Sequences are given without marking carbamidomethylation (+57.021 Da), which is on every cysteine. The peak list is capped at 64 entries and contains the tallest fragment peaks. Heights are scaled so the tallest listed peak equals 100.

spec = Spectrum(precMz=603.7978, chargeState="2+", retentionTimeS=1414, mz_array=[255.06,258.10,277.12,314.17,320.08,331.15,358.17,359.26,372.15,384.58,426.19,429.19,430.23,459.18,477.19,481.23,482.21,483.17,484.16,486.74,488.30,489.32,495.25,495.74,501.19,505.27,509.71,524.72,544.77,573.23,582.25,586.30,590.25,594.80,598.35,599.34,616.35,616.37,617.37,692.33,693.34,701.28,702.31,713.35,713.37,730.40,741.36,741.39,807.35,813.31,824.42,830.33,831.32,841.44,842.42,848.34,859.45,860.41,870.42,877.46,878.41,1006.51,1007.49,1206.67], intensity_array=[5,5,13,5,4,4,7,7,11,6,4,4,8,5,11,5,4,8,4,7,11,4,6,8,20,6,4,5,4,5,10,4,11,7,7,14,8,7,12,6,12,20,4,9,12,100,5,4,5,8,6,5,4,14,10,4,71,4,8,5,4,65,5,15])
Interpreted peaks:
- y_3 +VLK, 359.26
- y_4 +E, 488.30
- y_5 +Q, 616.37
- y_6 +N, 730.40
- y_7 +E, 859.45
- y_7(2+), 430.23
- y_8 +F, 1006.51
- b_4, 477.19
- b_7 +NQE, 848.34
- y_5-H2O, 598.35
- y_5-NH3, 599.34
- y_6-NH3, 713.37
- y_7-H2O, 841.44
- y_7-NH3, 842.42
- y_8-NH3(2+), 495.25
- b_4-H2O, 459.18
- b_5-H2O, 573.23
- b_6-H2O, 701.28
- b_7-H2O, 830.33
- b_7-NH3, 831.32
- p-H2O(2+), 594.80
- int FE, 277.12
- int ENQE, 501.19
Candidate peptides: {"EAFENQEVLK": "firm"}
Modified residues: none; Elemental formula: C53H83N13O19; Theoretical neutral mass: 1205.5928 Da; Error: -9.7 ppm; Bond coverage: 6 of 9

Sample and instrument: Peptides were generated by digestion with trypsin.